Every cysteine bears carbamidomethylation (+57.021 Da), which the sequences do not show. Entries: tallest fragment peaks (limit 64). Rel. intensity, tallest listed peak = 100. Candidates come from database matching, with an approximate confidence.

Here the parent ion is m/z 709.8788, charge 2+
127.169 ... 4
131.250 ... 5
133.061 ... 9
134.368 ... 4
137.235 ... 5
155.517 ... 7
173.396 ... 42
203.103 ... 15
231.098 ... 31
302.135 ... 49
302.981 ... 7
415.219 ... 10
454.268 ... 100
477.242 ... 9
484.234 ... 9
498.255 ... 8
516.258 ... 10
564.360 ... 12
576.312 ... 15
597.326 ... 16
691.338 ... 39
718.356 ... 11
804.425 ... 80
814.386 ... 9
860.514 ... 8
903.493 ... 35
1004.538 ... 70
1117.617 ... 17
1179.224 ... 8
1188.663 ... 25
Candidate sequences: {"TEALTVIDVNTSR": "almost certain"}
Elemental formula: C59H103N17O23
Calculated monoisotopic mass: 1417.7413 Da
Mass error: +1.2 ppm
Backbone bonds with an ion: 8 of 12
Source protein: Ribonuclease G (rng, A0A0D8FY37)
Location: 397-409
Neutral mass: 1417.743 Da
Residues whose order the peaks leave open: T1-E2, N10-R13
Fragment ions: [(203.10, "a2"), (231.10, "b2"), (302.14, "b3"), (415.22, "b4"), (477.24, "y4"), (498.26, "b5-H2O"), (576.31, "y5"), (597.33, "b6-H2O"), (691.34, "y6"), (804.43, "y7"), (903.49, "y8"), (1004.54, "y9"), (1117.62, "y10"), (1188.66, "y11")]

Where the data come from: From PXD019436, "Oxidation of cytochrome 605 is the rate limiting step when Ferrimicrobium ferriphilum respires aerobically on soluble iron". Biological source: Ferrimicrobium acidiphilum DSM 19497. Recorded for this sample: run type: fraction series; strain: DSM 19497; material: cells; fraction: basic reverse phase fraction 07. The proteins underwent trypsin digestion. Fragment spectra were generated by HCD and measured on Orbitrap Fusion.